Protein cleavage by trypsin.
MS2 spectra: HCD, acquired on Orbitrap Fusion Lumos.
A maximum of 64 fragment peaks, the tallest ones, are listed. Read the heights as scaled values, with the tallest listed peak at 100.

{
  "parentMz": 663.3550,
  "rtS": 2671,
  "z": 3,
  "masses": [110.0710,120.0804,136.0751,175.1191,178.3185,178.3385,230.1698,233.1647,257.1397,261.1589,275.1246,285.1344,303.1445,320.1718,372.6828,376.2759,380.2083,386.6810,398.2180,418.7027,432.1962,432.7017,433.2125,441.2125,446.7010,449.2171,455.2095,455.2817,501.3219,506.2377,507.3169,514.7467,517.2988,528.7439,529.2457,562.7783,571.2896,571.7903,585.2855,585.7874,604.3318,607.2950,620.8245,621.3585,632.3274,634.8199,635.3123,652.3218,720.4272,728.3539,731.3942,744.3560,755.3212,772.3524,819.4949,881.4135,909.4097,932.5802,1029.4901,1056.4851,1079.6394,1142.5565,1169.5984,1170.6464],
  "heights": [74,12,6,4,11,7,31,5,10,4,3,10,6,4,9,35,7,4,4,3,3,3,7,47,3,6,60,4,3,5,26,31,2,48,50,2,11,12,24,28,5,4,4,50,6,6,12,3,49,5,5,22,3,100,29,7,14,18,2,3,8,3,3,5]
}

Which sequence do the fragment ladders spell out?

Neutral mass 1987.043 Da (precursor m/z 663.3550, 3+).

The y ladder begins at 19.018 (water plus a proton) and is read from the C-terminus:
y1 376.2759: +357.2581 = K(+229.16)
y2 507.3169: +131.0410 = M
y3 621.3585: +114.0416 = N
y4 720.4272: +99.0687 = V
y5 819.4949: +99.0677 = V
y6 932.5802: +113.0853 = L/I
y7 1079.6394: +147.0592 = F
Taking the last y ion from MH+ leaves 908.41 = a stretch that the mass alone does not identify

b fragments, read from the N-terminus, starting with one proton (1.007):
b2 320.1718: +319.1645 = a gap consistent with R + Y
b3 449.2171: +129.0453 = E
b5 772.3524: +323.1353 = a gap consistent with H + W
b6 909.4097: +137.0573 = H
b7 1056.4851: +147.0754 = F

Reading, N- to C-terminus: [319.1645]E[323.1353]HFLVVNMK[+229.1629] (unresolved stretches are given as masses). L stands for leucine or isoleucine, which have the same mass.

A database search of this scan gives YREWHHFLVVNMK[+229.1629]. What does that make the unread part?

YR weighs 319.164, for the gap of 319.1645.
WH weighs 323.138, for the gap of 323.1353.
The whole peptide comes to 1987.045 Da, against 1987.043 measured.

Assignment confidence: 99%
Fragment ions:
y1 376.2759
y2 507.3169
y3 621.3585
y4 720.4272
y5 819.4949
y6 932.5802
y7 1079.6394
b2 320.1718
b3 449.2171
b5 772.3524
b5²⁺ 386.6810
b6 909.4097
b6²⁺ 455.2095
b7 1056.4851
b7²⁺ 528.7439
b8²⁺ 585.2855
b9²⁺ 634.8199
y3-NH3 604.3318
b2-NH3 303.1445
b5-NH3 755.3212
b6-NH3²⁺ 446.7010
a5 744.3560
a6 881.4135
FL-CO internal 233.1647
HF-CO internal 257.1397
FL internal 261.1589
HH internal 275.1246
HF internal 285.1344
HFL internal 398.2180
H immonium 110.0710
F immonium 120.0804
Y immonium 136.0751
cleaved tag 230.1698
b7²⁺ 13C 529.2457
b8²⁺ 13C 585.7874